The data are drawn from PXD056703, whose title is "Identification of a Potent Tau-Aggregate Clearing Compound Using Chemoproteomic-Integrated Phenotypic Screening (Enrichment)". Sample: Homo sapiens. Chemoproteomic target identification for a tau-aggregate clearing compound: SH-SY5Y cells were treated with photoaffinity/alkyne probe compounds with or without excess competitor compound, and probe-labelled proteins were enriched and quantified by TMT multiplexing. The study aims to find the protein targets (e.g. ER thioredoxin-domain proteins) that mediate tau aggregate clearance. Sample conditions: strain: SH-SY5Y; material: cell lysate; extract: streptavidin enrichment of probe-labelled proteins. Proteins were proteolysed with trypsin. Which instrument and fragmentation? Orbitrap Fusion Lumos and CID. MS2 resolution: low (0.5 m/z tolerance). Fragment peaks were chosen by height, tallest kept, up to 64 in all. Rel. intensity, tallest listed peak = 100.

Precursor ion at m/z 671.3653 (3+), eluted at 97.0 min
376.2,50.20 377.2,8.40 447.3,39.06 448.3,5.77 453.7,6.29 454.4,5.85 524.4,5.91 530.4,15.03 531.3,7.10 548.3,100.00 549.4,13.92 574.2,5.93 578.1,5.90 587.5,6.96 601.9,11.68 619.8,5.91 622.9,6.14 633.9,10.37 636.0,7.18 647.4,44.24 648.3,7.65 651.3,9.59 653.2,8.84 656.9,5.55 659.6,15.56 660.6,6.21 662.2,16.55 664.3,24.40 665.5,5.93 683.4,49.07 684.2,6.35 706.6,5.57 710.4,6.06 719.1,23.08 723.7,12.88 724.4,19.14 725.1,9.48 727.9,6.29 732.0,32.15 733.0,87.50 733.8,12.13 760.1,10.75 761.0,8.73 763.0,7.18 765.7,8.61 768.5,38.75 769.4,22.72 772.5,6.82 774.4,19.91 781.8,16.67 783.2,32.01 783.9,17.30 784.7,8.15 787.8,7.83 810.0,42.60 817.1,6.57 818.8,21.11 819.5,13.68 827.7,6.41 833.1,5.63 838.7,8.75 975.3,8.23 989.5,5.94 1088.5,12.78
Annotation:
y1 +K(+229.16) 376.2
y2 +A 447.3
y3 +T 548.3
y4 +V 647.4
b10 989.5
b11 +V 1088.5
b12(2+) +N 601.9
b13(2+) +Y 683.4
b14(2+) +V 733.0
b15(2+) +T 783.2
b16(2+) +A 818.8
y3-H2O 530.4
b15-H2O(2+) 774.4
b16-H2O(2+) 810.0
y1 isotope 377.2
y2 isotope 448.3
y3 isotope 549.4
y4 isotope 648.3
First choice: VAGHSLGYGFVNYVTAK(+229.16)
Reliability: 99%
Modified residues: a TMT 6/10/11-plex tag on K17
Molecular formula: C91[13C]4H143N22[15N]O25
Monoisotopic mass: 2011.0730 Da
Precursor error: +0.5 ppm
Explained intensity: 53%
Bond coverage: 7 of 16
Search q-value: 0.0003
Protein match: ELAV-like protein 1 (ELAVL1, Q15717)
Location: 56-72
Order not fixed by the main ion series: V1-F10